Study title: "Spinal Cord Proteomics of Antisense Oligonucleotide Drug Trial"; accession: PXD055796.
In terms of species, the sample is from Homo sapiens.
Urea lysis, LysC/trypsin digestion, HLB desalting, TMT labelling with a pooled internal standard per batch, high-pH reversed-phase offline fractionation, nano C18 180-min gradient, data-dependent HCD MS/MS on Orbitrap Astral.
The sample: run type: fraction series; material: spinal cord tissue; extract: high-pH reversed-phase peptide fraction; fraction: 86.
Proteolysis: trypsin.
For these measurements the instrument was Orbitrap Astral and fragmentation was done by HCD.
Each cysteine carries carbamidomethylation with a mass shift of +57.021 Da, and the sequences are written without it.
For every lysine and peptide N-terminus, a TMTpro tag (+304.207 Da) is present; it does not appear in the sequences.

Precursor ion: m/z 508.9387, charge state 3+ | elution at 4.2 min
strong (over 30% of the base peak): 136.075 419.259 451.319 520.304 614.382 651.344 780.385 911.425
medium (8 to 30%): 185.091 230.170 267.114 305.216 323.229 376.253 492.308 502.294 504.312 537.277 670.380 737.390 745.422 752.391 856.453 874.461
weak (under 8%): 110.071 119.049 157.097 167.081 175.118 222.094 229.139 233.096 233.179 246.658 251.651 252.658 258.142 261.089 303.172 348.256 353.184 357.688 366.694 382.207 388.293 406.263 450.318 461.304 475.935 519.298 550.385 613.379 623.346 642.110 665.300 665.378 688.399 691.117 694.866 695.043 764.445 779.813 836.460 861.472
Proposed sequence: NTMEMYK
Certainty: confident
Modifications: only the fixed ones
Formula: C54[13C]14H111N11[15N]4O19S2
Calculated mass: 1523.7973 Da
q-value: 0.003
Organism: Homo sapiens
Neutral mass: 1523.794 Da
Order not fixed by the main ion series: none
Peak identities: 136.075 -> imm Y, 233.096 -> int(TM), 261.089 -> int(ME), 305.216 -> intact tag, 419.259 -> b1+, 451.319 -> y1+, 492.308 -> a2+, 502.294 -> b2-H2O+, 520.304 -> b2+, 614.382 -> y2+, 623.346 -> a3+, 651.344 -> b3+, 745.422 -> y3+, 752.391 -> a4+, 780.385 -> b4+, 856.453 -> y4-H2O+, 874.461 -> y4+, 911.425 -> b5+